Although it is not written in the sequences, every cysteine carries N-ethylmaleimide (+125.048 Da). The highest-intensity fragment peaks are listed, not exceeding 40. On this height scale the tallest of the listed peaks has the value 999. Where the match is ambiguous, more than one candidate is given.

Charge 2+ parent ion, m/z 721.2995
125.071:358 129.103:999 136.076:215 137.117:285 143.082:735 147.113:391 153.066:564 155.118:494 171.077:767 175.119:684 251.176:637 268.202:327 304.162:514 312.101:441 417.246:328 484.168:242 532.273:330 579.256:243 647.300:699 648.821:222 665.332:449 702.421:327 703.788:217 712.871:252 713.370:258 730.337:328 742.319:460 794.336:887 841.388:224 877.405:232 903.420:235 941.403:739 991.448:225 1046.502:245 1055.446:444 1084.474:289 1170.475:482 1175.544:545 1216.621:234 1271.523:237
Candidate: [Acetyl]-GATDNFM[Oxidation]DDIER
Match probability: 0.75
What each peak is:
125.071 358 n/a
129.103 999 n/a
136.076 215 n/a
137.117 285 n/a
143.082 735 a2+
147.113 391 n/a
153.066 564 b2-H2O+
155.118 494 n/a
171.077 767 b2+
175.119 684 y1+
251.176 637 n/a
268.202 327 n/a
304.162 514 y2+
312.101 441 n/a
417.246 328 y3+
484.168 242 b5-NH3+
532.273 330 y4+
579.256 243 n/a
647.300 699 y5+
648.821 222 n/a
665.332 449 n/a
702.421 327 n/a
703.788 217 n/a
712.871 252 n/a
713.370 258 n/a
730.337 328 y6-CH4SO+
742.319 460 n/a
794.336 887 y6+
841.388 224 n/a
877.405 232 y7-CH4SO+
903.420 235 n/a
941.403 739 y7+
991.448 225 y8-CH4SO+
1046.502 245 n/a
1055.446 444 y8+
1084.474 289 n/a
1170.475 482 y9+
1175.544 545 n/a
1216.621 234 n/a
1271.523 237 y10+

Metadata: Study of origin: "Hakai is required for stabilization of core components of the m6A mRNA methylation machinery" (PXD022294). This one is from Drosophila melanogaster. The sample: strain: S2R+; material: cells; silac mix: Hakai knockdown (heavy) vs lacZ control knockdown (light), forward. Digest: trypsin. Recorded with HCD fragmentation (instrument: Q Exactive Plus).